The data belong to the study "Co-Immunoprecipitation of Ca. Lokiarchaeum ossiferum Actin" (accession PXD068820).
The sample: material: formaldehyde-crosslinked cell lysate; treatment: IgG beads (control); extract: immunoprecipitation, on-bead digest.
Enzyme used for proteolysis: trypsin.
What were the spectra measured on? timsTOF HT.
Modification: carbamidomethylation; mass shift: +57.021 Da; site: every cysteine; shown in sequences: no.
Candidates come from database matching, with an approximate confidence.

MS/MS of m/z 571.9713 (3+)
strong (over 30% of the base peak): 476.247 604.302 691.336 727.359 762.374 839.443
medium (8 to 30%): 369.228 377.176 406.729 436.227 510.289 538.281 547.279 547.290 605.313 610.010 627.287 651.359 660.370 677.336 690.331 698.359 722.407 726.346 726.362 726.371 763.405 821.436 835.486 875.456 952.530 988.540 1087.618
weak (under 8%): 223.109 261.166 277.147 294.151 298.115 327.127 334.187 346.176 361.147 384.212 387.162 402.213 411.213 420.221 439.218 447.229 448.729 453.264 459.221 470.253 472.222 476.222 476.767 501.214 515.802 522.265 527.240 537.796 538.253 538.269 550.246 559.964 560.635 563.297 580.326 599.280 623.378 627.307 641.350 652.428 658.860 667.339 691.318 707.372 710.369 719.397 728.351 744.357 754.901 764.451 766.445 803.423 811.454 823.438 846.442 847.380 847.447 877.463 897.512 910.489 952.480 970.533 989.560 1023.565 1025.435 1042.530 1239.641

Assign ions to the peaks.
[(377.176, "y3 +SDR"), (476.247, "y4 +V"), (547.279, "y5 +A"), (604.302, "y6 +G"), (691.336, "y7 +S"), (346.176, "y7^2"), (762.374, "y8 +A"), (875.456, "y9 +I"), (988.540, "y10 +L"), (1087.618, "y11 +V"), (641.350, "y13^2 +GH"), (763.405, "y15^2 +LM"), (627.287, "b6"), (726.362, "b7 +V"), (839.443, "b8 +L"), (420.221, "b8^2"), (952.530, "b9 +I"), (476.767, "b9^2"), (1023.565, "b10 +A"), (459.221, "y4-NH3"), (744.357, "y8-H2O"), (970.533, "y10-H2O"), (698.359, "y14-NH3^2"), (754.901, "y15-NH3^2"), (472.222, "b5-H2O"), (821.436, "b8-H2O"), (411.213, "b8-H2O^2"), (660.370, "b14-H2O^2")]

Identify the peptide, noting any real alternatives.
- STLMGHVLIASGAVSDR	very strong, 99%

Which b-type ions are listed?
b6, b7, b8, b9 and b10.